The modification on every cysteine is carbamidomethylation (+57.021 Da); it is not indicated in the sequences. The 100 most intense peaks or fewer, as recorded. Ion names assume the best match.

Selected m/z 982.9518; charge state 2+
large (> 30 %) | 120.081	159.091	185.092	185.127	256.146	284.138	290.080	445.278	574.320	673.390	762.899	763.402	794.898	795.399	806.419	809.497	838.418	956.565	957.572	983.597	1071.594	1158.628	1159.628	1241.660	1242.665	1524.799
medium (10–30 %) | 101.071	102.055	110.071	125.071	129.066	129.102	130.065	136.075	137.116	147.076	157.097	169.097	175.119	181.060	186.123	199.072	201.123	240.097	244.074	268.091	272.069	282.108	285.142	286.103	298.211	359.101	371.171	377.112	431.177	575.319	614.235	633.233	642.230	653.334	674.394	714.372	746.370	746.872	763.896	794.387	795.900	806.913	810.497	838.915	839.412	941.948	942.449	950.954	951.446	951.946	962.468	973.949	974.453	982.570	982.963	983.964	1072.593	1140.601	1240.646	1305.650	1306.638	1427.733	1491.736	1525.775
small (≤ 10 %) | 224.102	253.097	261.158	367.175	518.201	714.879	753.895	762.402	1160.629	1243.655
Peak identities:
ion	m/z
y1	185.127
y2	298.211
y3	445.278
y4	574.320
y5	673.390
y6	809.497
y7	956.565
y8	1071.594
y9	1158.628
y10	1305.650
y10++	653.334
y11	1491.736
y11++	746.370
y12++	794.898
y13++	838.418
b2	290.080
b3	377.112
y10-CH4SO	1241.660
y11-CH4SO	1427.733
y11-CH4SO++	714.372
y12-CH4SO	1524.799
y12-CH4SO++	762.899
y13-CH4SO++	806.419
b2-H2O	272.069
b3-H2O	359.101
b5-H2O	642.230
a1	102.055
prec-CH4SO++	950.954
prec-H2O++	973.949
int(SP-CO)	157.097
int(SP)	185.092
int(PW-CO)	256.146
int(FL)	261.158
int(PW)	284.138
int(SPW)	371.171
int(PWM[+15.9949]SD)	633.233
imm. F	120.081
imm. W	159.091
int(PW) isotope	285.142
y4 isotope	575.319
y5 isotope	674.394
y11-CH4SO++ isotope	714.879
y11++ isotope	746.872
y12-CH4SO++ isotope	763.402
y12++ isotope	795.399
y12++ 2nd isotope	795.900
y6 isotope	810.497
y13++ isotope	838.915
y13++ 2nd isotope	839.412
y7 isotope	957.572
prec-H2O++ isotope	974.453
y8 isotope	1072.593
y9 isotope	1159.628
y9 2nd isotope	1160.629
y10-CH4SO isotope	1242.665
Sequence: ECSPWM[+15.9949]SDFK[+8.0142]VEFLR[+10.0083] (almost certain)
Theoretical neutral mass: 1963.8927 Da
Mass error: -1.9 ppm
Explained intensity: 71%
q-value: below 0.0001
Source protein: DNA-dependent protein kinase catalytic subunit (PRKDC, P78527)
Taxon: Homo sapiens
Measured neutral mass: 1963.889 Da
Stretches of unproven order: E1-C2

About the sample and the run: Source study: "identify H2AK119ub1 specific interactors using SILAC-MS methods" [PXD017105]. The origin of the sample is Homo sapiens. Experimental condition: strain: HEK293T; material: nuclear extract pull-down; extract: mononucleosome pull-down, in-gel digest; bait: H2AK119ub1 mononucleosome and unmodified H2A mononucleosome mixed. Proteins were cut into peptides with trypsin. Spectra from Q Exactive, fragmentation method HCD.